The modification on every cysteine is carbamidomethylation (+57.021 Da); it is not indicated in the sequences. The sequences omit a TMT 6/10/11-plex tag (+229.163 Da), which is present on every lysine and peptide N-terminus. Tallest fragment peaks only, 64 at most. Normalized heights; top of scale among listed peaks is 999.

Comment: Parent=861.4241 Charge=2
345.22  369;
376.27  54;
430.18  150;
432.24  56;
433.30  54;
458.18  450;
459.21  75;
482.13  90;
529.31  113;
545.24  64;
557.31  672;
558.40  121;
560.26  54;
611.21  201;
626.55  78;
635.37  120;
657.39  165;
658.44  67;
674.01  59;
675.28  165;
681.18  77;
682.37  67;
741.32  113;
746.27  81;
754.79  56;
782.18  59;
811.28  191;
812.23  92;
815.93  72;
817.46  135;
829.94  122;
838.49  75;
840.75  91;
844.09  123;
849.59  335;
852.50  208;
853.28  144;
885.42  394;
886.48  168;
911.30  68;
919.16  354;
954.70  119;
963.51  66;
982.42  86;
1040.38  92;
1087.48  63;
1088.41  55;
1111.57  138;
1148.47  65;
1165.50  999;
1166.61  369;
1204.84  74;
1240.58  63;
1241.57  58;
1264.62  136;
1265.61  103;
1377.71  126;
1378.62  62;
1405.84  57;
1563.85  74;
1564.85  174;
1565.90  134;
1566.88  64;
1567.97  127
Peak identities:
- b(1), 345.22
- a(2), 430.18
- b(2), 458.18
- b(2) M+1, 459.21
- y(3), 482.13
- a(3), 529.31
- b(3), 557.31
- b(3) M+1, 558.40
- y(4), 611.21
- y(6), 811.28
- y(6) M+1, 812.23
- p-H2O^2+, 852.50
- b(7), 982.42
- b(8), 1111.57
- y(9)-NH3, 1148.47
- y(9), 1165.50
- y(9) M+1, 1166.61
- b(9), 1240.58
- b(9) M+1, 1241.57
- y(10), 1264.62
- y(10) M+1, 1265.61
- y(11), 1377.71
- y(11) M+1, 1378.62
Candidate: DIVPQEAEEFCR
Confidence in the match: 0.99
Mods: only the fixed ones; Calculated monoisotopic mass: 1720.8293 Da; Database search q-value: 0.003; Source protein: Teneurin-4 (TENM4, Q6N022); Location: 62-73

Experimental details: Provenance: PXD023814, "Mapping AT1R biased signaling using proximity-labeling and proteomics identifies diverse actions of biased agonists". Origin (species): Homo sapiens. The sample: material: cells (streptavidin-enriched proximity-labeled proteins); genotype: doxycycline-inducible AT1R-APEX overexpression; extract: biotin-streptavidin enrichment; method: TMT multiplexed labeling, Orbitrap. Digestion of the proteins employed trypsin. The fragmentation method was CID. MS2 resolution: low (0.5 m/z tolerance).